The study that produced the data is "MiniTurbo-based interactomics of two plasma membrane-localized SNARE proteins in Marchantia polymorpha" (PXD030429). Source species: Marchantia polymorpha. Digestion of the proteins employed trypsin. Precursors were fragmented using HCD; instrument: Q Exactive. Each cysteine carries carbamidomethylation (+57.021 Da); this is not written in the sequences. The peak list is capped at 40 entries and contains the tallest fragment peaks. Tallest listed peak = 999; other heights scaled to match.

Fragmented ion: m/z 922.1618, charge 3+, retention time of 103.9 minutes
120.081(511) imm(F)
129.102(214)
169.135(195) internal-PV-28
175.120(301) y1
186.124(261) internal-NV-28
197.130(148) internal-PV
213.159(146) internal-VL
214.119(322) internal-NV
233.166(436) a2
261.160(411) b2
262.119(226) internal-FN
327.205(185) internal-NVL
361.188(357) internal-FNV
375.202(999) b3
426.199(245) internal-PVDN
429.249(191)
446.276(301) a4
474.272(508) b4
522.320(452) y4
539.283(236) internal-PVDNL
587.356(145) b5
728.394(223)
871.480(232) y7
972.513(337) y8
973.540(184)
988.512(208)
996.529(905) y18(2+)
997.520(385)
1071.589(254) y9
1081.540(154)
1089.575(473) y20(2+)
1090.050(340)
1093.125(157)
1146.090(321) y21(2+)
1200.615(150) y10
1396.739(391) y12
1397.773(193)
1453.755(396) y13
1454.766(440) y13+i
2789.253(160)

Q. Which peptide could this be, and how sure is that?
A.
1. IFNVLGEPVDNLGPVEVTTTFPIHR, very high

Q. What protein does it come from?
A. ATP synthase subunit beta, chloroplastic (atpB, P06284), residues 108 to 132.